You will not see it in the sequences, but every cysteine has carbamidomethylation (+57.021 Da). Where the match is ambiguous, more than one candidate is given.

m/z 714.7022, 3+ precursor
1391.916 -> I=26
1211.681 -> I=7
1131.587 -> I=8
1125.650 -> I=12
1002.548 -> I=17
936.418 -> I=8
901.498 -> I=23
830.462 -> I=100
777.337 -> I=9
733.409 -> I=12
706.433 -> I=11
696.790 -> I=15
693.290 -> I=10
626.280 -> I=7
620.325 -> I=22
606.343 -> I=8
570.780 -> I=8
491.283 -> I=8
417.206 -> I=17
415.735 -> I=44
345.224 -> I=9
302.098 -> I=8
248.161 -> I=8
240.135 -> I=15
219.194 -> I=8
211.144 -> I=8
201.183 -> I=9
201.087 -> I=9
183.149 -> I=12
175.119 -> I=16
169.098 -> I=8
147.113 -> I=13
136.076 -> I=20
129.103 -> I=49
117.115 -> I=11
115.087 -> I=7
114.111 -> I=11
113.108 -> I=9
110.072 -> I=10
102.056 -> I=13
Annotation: 147.113 is y(1)+ +K, 248.161 is y(2)+ +T, 491.283 is y(5)+ +ATA, 620.325 is y(6)+ +E, 733.409 is y(7)+ +I, 830.462 is y(8)+ +P, 415.735 is y(8)++, 901.498 is y(9)+ +A, 1002.548 is y(10)+ +T, 1131.587 is y(11)+ +E, 570.780 is b(10)++, 129.103 is y(1)-H2O+, 240.135 is b(2)-H2O+, 102.056 is a(1)+, 169.098 is int(PA), 183.149 is int(PI-CO), 201.087 is int(AE), 211.144 is int(PI), 626.280 is int(PAEQAE)
Sequences that fit:
* EKKPAEQAEETAPIEATATK 0.90
Monoisotopic mass: 2141.0852 Da | Mass error: -0.2 ppm | Intensity explained: 61% | Protein match: Mitochondrial intermembrane space import and assembly protein 40 (CHCHD4, Q8N4Q1) | Location: 117-136 | Neutral mass: 2141.085 Da | Order not fixed by the main ion series: E1-E9, A16-A18

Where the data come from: The sample derives from Homo sapiens. Sample details: material: kidney tissue; method: LC-MS/MS, Q Exactive HF. Protease for the digest: trypsin. Frag. method: HCD.